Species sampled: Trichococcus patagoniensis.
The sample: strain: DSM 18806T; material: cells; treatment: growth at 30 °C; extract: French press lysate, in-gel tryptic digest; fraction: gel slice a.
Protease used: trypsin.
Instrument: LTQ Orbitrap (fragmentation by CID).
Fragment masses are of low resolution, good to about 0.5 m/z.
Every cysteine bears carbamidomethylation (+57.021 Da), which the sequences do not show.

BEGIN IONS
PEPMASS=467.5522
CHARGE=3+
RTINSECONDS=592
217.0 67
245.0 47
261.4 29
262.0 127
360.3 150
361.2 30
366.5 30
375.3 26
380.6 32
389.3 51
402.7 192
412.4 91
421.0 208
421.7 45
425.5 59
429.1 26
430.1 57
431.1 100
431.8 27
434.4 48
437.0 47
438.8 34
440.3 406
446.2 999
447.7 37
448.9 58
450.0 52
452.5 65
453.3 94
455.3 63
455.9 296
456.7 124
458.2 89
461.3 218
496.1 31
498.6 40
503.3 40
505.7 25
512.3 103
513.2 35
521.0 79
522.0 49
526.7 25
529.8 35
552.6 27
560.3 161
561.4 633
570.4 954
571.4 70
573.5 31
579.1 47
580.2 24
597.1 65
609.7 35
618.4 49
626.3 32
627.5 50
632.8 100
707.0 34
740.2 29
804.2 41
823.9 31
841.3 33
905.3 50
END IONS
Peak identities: b2 262.0; y3 360.3; y3+i 361.2; y7^2 402.7; b7-H2O^2 412.4; b7^2 421.0; y8^2 453.3; y4 461.3; b4 496.1; b9-H2O^2 512.3; y5 560.3; y10-H2O^2 561.4; y10^2 570.4; b5 597.1; b7 841.3; y8 905.3
Likeliest peptide: M(+15.99)NPHTPM(+15.99)VTGQR
Posterior probability: 0.99
Chemical formula: C56H93N19O19S2 | Calculated monoisotopic mass: 1399.6337 Da | Mass error: +0.8 ppm | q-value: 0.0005 | From protein: V-type ATP synthase alpha chain (atpA, A0A2T5IRF4) | Taxon: Trichococcus patagoniensis | Precursor neutral mass: 1399.635 Da